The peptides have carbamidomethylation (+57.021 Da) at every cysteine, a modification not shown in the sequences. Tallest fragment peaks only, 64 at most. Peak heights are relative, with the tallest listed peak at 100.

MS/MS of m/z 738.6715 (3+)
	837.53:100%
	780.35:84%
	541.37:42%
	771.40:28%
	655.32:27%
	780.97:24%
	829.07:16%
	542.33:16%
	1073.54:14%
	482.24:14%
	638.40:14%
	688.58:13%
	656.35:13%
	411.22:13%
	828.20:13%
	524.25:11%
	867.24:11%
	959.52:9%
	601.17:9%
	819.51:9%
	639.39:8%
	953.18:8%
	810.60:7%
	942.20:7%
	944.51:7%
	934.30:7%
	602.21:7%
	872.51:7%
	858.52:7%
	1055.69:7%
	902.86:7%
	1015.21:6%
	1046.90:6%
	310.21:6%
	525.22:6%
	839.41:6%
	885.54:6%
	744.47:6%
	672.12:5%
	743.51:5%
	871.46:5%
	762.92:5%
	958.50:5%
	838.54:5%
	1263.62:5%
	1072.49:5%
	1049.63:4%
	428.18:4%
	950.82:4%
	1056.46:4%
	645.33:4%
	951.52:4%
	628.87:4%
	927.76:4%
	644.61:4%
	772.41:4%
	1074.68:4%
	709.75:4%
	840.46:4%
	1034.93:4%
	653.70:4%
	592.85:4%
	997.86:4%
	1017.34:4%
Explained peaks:
310.21: y2
411.22: y3
428.18: b4
482.24: y4
524.25: b5-NH3
541.37: b5
542.33: b5 isotope
601.17: y10++
628.87: b12++
655.32: b6
656.35: b6 isotope
688.58: y12++
743.51: y6
771.40: y14-H2O++
780.35: y14++
837.53: y15++
839.41: b8
840.46: b8 isotope
867.24: b16++
871.46: y7
958.50: y8
1015.21: y18++
1073.54: y9
1074.68: y9 isotope
What it could be:
1. NAQNINPSSSQN(deam)SQNFATYK	40%
2. NAQNINPSSSQNSQN(deam)FATYK	35%
3. NAQNINPSSSQNSQ(deam)NFATYK	10%
4. NAQNINPSSSQ(deam)NSQNFATYK	5%
Precursor neutral mass: 2212.993 Da

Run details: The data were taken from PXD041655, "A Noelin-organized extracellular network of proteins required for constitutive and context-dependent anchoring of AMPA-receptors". Organisms in this study: Mus musculus and Rattus norvegicus. Proteolytic enzyme: trypsin. The fragments were produced by CID. Fragment m/z values are accurate only to about 0.5.